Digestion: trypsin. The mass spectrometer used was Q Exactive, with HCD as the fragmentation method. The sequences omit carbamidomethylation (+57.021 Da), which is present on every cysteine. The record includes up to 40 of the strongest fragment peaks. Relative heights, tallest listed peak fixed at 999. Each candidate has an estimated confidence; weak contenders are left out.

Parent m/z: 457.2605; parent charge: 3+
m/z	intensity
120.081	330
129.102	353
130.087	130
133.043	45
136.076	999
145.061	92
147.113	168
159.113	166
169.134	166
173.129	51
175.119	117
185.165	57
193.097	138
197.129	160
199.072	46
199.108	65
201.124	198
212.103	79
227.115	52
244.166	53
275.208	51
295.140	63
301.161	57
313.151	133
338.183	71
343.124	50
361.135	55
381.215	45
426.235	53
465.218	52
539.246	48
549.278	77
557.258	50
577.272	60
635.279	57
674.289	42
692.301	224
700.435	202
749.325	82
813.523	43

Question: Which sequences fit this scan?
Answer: {"SGTDPVIPNTLKK": 0.99}

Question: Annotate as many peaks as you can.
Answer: [(129.102, "y1-H2O"), (700.435, "y6"), (147.113, "y1"), (130.087, "y1-NH3"), (145.061, "b2"), (361.135, "b4"), (275.208, "y2"), (557.258, "b6"), (343.124, "b4-H2O"), (539.246, "b6-H2O"), (813.523, "y7")]

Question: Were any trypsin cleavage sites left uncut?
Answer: missed=1; after K12.